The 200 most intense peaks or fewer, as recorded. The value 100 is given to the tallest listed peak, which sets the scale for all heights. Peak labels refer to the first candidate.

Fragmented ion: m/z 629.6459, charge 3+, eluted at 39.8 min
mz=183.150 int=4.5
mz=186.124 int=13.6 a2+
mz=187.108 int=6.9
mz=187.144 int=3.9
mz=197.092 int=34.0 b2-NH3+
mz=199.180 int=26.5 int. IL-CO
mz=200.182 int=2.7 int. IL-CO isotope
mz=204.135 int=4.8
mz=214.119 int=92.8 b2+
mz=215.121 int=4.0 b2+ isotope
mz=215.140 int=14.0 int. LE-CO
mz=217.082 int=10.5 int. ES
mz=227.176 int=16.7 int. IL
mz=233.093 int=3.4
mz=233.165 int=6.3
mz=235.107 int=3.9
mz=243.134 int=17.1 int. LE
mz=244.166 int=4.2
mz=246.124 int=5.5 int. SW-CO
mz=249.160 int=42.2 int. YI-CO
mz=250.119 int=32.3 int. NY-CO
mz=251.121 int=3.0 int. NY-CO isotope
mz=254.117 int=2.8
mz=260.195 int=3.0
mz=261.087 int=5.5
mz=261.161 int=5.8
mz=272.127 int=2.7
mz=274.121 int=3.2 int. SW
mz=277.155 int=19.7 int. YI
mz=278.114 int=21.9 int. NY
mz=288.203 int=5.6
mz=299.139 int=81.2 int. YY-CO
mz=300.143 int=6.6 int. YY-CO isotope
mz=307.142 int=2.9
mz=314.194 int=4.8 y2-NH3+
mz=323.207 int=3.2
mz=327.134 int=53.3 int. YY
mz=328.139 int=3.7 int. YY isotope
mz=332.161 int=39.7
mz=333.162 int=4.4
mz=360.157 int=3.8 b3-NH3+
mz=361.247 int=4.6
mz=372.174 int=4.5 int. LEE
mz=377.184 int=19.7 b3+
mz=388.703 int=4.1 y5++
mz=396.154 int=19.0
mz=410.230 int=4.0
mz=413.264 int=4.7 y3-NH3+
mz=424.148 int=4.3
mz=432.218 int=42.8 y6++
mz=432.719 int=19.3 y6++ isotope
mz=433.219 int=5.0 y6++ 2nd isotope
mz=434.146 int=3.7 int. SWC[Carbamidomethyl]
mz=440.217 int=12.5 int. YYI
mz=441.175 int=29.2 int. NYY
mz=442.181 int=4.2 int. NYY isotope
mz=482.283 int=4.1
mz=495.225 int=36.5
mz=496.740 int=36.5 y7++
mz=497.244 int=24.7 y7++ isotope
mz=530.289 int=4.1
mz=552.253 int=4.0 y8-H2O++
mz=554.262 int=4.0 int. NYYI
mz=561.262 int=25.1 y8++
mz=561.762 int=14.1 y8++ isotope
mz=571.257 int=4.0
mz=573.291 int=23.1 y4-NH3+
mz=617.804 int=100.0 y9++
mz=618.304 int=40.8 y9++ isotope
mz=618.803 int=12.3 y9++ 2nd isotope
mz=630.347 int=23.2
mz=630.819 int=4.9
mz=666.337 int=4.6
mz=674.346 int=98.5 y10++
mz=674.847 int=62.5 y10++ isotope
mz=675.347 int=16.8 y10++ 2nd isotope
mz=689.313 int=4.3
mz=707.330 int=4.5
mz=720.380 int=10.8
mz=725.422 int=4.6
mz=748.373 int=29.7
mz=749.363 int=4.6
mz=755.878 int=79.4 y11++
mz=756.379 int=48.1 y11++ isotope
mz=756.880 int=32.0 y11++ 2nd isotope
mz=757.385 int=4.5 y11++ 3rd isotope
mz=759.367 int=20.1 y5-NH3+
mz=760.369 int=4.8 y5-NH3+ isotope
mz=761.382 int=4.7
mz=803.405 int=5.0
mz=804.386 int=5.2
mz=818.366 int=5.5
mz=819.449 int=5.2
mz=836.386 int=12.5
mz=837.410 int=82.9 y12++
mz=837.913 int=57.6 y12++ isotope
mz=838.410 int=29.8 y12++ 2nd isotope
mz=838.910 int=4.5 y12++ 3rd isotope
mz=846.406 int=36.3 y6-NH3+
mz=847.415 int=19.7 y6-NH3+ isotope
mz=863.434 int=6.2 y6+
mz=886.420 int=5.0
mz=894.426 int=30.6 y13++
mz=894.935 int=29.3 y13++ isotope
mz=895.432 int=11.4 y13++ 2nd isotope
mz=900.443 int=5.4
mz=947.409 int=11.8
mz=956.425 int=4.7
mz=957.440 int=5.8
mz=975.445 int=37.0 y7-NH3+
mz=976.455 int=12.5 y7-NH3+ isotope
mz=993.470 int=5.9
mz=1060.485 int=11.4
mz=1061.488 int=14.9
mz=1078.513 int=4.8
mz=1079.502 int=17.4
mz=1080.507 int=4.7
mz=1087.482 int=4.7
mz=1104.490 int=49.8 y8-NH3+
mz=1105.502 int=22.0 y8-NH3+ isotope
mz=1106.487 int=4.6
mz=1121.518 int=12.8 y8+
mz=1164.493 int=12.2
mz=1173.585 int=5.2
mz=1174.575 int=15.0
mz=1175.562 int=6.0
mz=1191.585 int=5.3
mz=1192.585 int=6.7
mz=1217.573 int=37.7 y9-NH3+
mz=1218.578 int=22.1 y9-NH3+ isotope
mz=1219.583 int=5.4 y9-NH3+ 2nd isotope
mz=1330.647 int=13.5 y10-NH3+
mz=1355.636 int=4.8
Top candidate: VNYYILEESWC[Carbamidomethyl]VRR
Certainty: 99%
PTMs: carbamidomethylation on C11; Elemental formula: C85H127N23O24S; Calculated mass: 1885.9145 Da; Precursor error: +0.7 ppm; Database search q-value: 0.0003; Species: Homo sapiens; Stretches of unproven order: W10-R14

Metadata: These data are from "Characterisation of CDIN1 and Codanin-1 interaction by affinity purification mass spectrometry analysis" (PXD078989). organism=Homo sapiens. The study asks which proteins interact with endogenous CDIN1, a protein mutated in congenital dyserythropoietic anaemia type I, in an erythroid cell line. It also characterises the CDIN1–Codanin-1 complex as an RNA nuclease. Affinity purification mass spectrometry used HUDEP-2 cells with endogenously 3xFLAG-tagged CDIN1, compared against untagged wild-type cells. Sample details: strain: HUDEP-2. Proteolytic enzyme: trypsin. MS instrument: Q Exactive | fragmentation: HCD.